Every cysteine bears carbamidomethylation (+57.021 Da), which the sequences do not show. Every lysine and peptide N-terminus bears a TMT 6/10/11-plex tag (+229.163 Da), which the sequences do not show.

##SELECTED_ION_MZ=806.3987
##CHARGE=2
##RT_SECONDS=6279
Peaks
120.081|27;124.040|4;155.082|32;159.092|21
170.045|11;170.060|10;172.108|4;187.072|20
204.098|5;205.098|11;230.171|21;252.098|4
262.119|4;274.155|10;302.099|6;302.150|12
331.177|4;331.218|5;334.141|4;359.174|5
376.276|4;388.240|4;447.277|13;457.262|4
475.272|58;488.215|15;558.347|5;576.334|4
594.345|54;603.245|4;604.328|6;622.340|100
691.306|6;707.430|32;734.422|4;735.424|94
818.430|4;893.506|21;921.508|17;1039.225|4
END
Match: TGSFLWPGFGENA, secure, 99%
Mods: only the fixed ones
Formula: C73[13C]4H107N16[15N]O21
Error: -6.4 ppm
Explained intensity: 88%
Bond coverage: 7 of 12
Identified fragments:
y2	204.098
y7	691.306
b1	331.218
b2	388.240
b3	475.272
b4	622.340
b5	735.424
b6	921.508
y2-NH3	187.072
b3-H2O	457.262
b4-H2O	604.328
a3	447.277
a4	594.345
a5	707.430
a6	893.506
int. PG	155.082
int. GF	205.098
int. GFG	262.119
int. PGF	302.150
int. FGE	334.141
int. PGFG	359.174
int. PGFGE	488.215
imm(F)	120.081
imm(W)	159.092
tag ion	230.171

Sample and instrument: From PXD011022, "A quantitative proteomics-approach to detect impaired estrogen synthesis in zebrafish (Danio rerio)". The sample material stems from Danio rerio. Sample details: material: liver; time: 21 days exposure. Proteolytic enzyme: trypsin. MS instrument: Q Exactive.